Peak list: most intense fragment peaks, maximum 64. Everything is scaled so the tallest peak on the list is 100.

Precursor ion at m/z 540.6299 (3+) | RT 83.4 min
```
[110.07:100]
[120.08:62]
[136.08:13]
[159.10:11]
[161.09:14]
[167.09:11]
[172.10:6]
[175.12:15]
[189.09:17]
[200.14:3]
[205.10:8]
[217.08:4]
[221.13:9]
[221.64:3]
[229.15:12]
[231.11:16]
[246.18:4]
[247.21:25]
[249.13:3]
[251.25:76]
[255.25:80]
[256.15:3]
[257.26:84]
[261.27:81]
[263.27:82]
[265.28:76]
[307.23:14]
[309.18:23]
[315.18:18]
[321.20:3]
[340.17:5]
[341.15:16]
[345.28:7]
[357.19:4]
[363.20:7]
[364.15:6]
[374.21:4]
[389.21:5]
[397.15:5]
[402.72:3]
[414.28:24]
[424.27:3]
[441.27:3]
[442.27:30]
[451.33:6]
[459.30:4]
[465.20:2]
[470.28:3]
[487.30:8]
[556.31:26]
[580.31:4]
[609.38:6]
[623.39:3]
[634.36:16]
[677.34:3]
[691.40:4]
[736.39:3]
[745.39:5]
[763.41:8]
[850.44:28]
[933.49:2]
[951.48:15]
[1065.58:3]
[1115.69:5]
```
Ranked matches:
1) (+304.21)-HNLTSEFLQAR (prob. 99%)
Chemical formula: C65[13C]7H115N19[15N]2O21; Calculated mass: 1618.8752 Da; Error: -4.5 ppm; Bonds covered: 9 of 10; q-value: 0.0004; Stretches of unproven order: Q9-A10
Assignments:
  175.12 y1 +R
  374.21 y3 +QA
  487.30 y4 +L
  634.36 y5 +F
  763.41 y6 +E
  850.44 y7 +S
  951.48 y8 +T
  442.27 b1 +(+304.21)-H
  221.64 b1 2+
  556.31 b2 +N
  357.19 y3-NH3
  309.18 y5-NH3 2+
  745.39 y6-H2O
  933.49 y8-H2O
  414.28 a1
  364.15 SEF internal
  465.20 TSEF internal
  110.07 immonium H
  120.08 immonium F

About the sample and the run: Sample species: Cricetulus griseus. Enzymatic digestion was performed using trypsin. The instrument used was timsTOF Pro.